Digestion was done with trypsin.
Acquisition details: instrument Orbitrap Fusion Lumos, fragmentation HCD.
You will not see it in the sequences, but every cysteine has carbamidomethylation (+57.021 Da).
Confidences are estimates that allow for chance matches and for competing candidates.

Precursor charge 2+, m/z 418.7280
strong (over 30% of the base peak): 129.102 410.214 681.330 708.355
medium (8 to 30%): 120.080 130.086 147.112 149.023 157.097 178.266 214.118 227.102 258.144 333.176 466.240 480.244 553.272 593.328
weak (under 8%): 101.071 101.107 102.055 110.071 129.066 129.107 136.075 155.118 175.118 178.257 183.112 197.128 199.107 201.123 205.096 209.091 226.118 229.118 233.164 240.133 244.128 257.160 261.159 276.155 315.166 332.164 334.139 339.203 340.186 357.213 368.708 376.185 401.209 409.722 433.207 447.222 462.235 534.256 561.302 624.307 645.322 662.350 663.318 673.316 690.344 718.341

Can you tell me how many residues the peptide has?
Its length is 7 residues.

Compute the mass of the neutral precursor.
Mass (neutral) 835.441 Da, computed as (m/z − 1.00728) × 2.

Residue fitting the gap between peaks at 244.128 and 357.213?
gap=113.085; residue=leucine or isoleucine (L/I); residue mass=113.084

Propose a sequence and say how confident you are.
1. KDLFGEK (almost certain, 99%)

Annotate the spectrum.
* 101.107 = a1
* 102.055 = E immonium
* 120.080 = F immonium
* 129.102 = y1-18
* 130.086 = y1-17
* 147.112 = y1
* 201.123 = int DL-28
* 205.096 = int FG
* 226.118 = b2-18
* 227.102 = b2-17
* 229.118 = int DL
* 233.164 = int LF-28
* 244.128 = b2
* 258.144 = y2-18
* 261.159 = int LF
* 276.155 = y2
* 315.166 = y3-18
* 333.176 = y3
* 334.139 = int FGE
* 339.203 = b3-18
* 340.186 = b3-17
* 357.213 = b3
* 376.185 = int DLF
* 409.722 = p-18^2
* 410.214 = p-17^2
* 433.207 = int DLFG
* 447.222 = int LFGE
* 462.235 = y4-18
* 480.244 = y4
* 561.302 = b5
* 593.328 = y5
* 662.350 = a6
* 673.316 = b6-17
* 690.344 = b6
* 708.355 = y6
Likely co-fragmented peptide: GVGASGSFR, 2+, precursor 419.21. Ions: b2 157.097, y1 175.118, b3 214.118, y4 466.240, y5 553.272, y6 624.307, y7 681.330